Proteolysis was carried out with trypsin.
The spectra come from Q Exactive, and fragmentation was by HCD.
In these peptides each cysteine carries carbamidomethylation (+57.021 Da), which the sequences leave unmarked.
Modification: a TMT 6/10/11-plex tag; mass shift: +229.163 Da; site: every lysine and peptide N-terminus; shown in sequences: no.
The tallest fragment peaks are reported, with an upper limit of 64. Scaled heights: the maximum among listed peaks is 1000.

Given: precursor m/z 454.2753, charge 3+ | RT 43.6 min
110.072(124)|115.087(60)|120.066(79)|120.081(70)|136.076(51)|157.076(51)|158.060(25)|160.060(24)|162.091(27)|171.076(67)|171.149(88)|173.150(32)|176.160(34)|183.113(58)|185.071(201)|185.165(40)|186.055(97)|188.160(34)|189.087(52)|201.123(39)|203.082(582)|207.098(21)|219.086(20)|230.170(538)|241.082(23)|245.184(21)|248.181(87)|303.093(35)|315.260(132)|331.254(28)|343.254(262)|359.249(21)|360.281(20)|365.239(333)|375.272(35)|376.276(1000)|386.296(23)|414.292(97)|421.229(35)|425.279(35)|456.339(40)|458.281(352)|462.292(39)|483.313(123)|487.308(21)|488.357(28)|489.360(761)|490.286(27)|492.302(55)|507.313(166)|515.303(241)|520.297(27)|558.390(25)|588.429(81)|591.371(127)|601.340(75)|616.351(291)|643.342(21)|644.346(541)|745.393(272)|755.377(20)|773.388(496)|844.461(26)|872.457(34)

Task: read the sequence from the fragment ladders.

With m/z 454.2753 and charge 3+, the precursor has a neutral mass of 1359.804 Da.

y series, read from the C-terminus, starting from water plus a proton (19.018):
y1 376.276: +357.258 = K(+229.16)
y2 489.360: +113.084 = L/I
y3 588.429: +99.069 = V
Intact peptide (MH+) less the final y ion: 772.38 = an unassigned stretch

b series, N-terminal residue first, counted from a proton (1.007):
b1 343.254: +342.247 = L/I with the terminal +229.16
b2 458.281: +115.027 = D
b3 515.303: +57.022 = G
b4 644.346: +129.043 = E
b5 773.388: +129.042 = E
b6 872.457: +99.069 = V
Subtracting water and the last b ion from MH+: 470.34 = tentatively K(+229.16) + L/I, order unknown

The peptide matched here is IDGEEVLK; its mass is calculated as 1359.802 Da. The masses do not tell L from I, so that choice is not read from the ladders.

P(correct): 0.99
Fragment annotation: y1 at 376.276; y2 at 489.360; y2²⁺ at 245.184; y3 at 588.429; b1 at 343.254; b2 at 458.281; b3 at 515.303; b4 at 644.346; b5 at 773.388; b6 at 872.457; y1-NH3 at 359.249; b5-H2O at 755.377; a1 at 315.260; a3 at 487.308; a4 at 616.351; a5 at 745.393; a6 at 844.461; intact tag at 230.170